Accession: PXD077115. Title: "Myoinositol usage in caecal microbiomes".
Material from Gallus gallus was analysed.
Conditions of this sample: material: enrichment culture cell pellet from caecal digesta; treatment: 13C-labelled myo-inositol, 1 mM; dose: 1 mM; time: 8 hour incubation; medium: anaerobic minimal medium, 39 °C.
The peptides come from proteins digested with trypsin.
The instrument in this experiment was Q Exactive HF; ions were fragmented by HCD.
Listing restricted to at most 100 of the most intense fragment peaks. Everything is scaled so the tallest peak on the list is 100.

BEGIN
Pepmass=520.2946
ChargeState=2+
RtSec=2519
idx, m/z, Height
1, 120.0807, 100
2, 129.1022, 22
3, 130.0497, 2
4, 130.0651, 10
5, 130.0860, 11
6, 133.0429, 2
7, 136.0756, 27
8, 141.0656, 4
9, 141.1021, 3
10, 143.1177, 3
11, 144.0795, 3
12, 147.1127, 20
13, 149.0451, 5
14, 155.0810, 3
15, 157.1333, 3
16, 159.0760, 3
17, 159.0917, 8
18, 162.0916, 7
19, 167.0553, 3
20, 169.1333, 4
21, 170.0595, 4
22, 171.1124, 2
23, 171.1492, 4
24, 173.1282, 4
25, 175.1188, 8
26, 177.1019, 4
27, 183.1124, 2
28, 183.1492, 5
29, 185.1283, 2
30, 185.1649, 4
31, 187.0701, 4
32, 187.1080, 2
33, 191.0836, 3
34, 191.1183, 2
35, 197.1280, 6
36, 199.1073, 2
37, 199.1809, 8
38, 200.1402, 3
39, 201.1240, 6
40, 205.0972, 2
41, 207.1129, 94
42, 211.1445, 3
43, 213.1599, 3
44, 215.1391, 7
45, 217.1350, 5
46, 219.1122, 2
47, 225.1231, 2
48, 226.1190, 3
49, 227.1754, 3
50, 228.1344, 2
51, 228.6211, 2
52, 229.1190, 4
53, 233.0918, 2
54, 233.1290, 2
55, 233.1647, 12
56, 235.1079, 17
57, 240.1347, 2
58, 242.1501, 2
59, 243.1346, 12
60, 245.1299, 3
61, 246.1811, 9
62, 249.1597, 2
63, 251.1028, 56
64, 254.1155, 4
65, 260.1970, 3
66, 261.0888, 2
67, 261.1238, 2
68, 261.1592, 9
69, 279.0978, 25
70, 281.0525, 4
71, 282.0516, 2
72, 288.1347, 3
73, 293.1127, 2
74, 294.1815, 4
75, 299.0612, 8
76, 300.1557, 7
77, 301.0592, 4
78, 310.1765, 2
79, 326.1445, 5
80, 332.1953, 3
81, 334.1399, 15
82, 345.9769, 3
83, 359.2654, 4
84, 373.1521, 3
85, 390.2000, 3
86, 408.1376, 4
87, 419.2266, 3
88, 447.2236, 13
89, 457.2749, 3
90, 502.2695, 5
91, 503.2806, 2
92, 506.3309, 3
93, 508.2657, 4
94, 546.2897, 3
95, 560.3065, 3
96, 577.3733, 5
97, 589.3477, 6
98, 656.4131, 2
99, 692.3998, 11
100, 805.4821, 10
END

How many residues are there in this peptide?
Its length is 9 residues.

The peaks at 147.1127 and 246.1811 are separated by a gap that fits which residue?
The peaks are 99.0684 apart, matching valine (V) with residue mass 99.0684.

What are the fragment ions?
120.0807  Imm-F
129.1022  y1-H2O
130.0860  y1-NH3
147.1127  y1
207.1129  a2
235.1079  b2
246.1811  y2
300.1557  int. IDA
332.1953  int. AFL
334.1399  int. DAF
359.2654  y3
447.2236  int. FIDA
506.3309  y4
577.3733  y5
692.3998  y6
805.4821  y7

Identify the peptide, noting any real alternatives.
SFIDAFLVK (confidence 99%)

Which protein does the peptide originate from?
Cytochrome P450, family 2, subfamily AC, polypeptide 2 (CYP2AC2, A0A8V0YCR5), residues 267 to 275; it is shared, with other genes numbering 1.